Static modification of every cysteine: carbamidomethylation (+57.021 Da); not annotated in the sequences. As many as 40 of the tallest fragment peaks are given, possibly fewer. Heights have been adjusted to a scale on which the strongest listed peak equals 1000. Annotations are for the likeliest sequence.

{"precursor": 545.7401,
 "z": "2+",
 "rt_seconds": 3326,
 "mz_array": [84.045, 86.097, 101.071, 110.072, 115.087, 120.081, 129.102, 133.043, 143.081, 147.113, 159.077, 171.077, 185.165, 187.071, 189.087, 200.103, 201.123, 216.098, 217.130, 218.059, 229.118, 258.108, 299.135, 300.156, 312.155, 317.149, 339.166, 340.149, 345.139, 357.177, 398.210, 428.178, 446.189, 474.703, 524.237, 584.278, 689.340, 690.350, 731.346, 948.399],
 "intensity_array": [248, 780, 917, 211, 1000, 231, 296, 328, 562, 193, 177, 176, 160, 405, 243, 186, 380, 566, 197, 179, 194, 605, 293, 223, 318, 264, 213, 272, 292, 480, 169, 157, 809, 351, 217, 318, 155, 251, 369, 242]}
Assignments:
- 110.072: imm(H)
- 115.087: a1
- 120.081: imm(F)
- 129.102: y1-H2O
- 133.043: imm(C(cam))
- 143.081: b1
- 147.113: y1
- 200.103: b2
- 398.210: y3
- 446.189: y7++
- 474.703: y8++
- 584.278: y5
- 731.346: y6
- 948.399: y8
Putative peptide: [Carbamyl]-VGCFADNHK, 80%

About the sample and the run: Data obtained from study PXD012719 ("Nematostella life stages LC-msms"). The sample was prepared from Nematostella vectensis. enzyme=trypsin. Spectra were recorded on Q Exactive using HCD fragmentation.